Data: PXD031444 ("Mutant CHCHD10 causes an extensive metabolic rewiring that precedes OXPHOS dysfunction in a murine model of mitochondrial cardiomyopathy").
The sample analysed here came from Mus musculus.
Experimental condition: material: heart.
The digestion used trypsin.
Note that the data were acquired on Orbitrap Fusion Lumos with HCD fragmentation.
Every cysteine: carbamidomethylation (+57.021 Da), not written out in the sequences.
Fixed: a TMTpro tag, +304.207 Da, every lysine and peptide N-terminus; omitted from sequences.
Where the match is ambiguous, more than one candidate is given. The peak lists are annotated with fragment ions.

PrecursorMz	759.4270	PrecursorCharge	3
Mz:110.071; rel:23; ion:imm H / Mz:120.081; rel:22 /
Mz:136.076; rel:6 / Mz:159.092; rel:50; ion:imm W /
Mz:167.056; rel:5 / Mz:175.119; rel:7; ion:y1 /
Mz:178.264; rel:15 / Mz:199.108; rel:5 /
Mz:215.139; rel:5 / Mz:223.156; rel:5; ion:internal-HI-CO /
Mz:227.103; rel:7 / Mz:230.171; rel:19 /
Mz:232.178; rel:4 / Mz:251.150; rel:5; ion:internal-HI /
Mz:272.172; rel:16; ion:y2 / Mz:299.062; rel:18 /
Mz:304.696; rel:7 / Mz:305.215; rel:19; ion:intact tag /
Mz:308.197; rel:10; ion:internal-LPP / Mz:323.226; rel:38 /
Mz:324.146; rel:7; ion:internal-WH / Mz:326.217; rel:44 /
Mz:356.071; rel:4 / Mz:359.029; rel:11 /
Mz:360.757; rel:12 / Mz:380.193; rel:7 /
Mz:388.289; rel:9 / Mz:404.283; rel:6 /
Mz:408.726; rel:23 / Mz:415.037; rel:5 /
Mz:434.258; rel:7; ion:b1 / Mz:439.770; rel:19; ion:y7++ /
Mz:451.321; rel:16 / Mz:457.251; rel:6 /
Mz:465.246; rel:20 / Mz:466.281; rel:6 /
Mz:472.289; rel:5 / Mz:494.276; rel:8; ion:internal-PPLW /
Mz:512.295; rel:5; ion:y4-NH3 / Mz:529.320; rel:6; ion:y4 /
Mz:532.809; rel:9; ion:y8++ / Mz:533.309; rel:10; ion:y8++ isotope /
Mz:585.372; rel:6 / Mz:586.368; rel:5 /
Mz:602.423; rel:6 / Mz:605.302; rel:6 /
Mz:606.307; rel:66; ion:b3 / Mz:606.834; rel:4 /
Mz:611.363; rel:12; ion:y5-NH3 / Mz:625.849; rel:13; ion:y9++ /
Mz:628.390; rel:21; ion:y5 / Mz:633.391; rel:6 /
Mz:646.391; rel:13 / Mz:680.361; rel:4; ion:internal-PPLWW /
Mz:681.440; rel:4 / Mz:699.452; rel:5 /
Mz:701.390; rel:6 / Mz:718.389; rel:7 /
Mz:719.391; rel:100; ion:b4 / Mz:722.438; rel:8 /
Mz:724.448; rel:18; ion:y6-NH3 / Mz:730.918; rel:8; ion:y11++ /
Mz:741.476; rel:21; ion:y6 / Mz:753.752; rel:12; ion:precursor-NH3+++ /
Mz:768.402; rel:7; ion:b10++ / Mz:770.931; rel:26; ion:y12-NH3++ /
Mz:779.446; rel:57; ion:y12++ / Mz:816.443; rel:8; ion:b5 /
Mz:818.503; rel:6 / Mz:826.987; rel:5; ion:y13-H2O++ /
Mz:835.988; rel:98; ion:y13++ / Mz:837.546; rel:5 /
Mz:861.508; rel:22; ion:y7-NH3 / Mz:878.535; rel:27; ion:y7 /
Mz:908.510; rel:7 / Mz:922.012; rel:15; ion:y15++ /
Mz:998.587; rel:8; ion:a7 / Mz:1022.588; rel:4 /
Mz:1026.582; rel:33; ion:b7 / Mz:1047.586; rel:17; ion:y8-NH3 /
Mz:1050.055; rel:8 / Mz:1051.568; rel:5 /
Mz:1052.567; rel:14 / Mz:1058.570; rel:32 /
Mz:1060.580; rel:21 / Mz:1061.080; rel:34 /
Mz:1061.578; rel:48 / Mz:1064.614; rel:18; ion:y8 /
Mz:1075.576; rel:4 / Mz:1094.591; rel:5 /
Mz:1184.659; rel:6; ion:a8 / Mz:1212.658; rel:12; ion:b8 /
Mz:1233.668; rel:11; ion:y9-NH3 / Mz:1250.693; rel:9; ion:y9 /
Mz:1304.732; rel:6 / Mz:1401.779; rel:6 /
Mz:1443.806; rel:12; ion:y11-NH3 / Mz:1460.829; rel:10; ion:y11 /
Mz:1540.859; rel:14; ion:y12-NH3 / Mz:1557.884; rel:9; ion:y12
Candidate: EGDLPPLWWHIVTRPR (very strong, 99%)
Mods: only the fixed ones
Molecular formula: C101[13C]7H163N27[15N]2O25
Theoretical neutral mass: 2275.2550 Da
Mass error: +1.8 ppm
Intensity explained: 60%
Bonds covered: 12 of 15
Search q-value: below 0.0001
Taxon: Mus musculus
Order taken from the database: G2-D3, P6-L7, T13-R14